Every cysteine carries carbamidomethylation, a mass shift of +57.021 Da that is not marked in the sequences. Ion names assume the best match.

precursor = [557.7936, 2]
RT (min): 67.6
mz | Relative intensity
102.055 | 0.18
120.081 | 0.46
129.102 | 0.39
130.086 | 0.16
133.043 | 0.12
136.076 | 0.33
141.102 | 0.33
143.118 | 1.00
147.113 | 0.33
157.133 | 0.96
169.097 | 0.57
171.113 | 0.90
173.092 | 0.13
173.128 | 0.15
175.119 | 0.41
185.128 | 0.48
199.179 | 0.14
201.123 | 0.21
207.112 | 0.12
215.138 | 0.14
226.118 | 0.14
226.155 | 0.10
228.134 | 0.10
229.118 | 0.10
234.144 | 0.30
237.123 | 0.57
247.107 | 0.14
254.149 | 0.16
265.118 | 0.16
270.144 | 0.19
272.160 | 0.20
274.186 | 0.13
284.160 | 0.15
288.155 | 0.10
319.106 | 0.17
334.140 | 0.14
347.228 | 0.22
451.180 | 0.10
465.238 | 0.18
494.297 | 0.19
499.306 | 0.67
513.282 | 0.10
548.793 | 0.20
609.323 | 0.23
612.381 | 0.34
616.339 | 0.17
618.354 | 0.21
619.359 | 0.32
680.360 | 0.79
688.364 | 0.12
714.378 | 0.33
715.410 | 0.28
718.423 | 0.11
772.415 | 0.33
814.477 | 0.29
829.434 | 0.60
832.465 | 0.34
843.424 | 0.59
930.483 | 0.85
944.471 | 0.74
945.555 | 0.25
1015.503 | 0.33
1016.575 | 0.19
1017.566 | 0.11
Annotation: 147.113 (y1) | 234.144 (y2) | 347.228 (y3) | 494.297 (y4) | 609.323 (y5) | 680.360 (y6) | 843.424 (y7) | 944.471 (y8) | 1015.503 (y9) | 171.113 (b2) | 272.160 (b3) | 129.102 (y1-H2O) | 130.086 (y1-NH3) | 254.149 (b3-H2O) | 143.118 (a2) | 334.140 (internal ADF) | 451.180 (internal TYAD) | 120.081 (immonium F) | 136.076 (immonium Y)
Candidates:
1) VATYADFISK - 99%
Formula: C52H79N11O16 | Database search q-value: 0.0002 | Protein: 1,4-alpha-glucan branching enzyme (Mp_3g21170, A0AAF6B356) | Protein positions: 528-537 | Organism: Marchantia polymorpha | Measured neutral mass: 1113.573 Da | Residues whose order the peaks leave open: none

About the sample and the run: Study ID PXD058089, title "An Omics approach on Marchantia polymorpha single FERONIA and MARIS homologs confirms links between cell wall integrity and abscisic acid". The analysed material came from Marchantia polymorpha. Recorded for this sample: run type: fraction series; material: thallus with rhizoids; pooled conditions: Tak-1, Tak-2, Mpfer-1, Mpmri-1; extract: strong cation exchange fractionation; fraction: SCX fraction 6. Enzyme used for proteolysis: trypsin. These are HCD spectra acquired on Q Exactive Plus.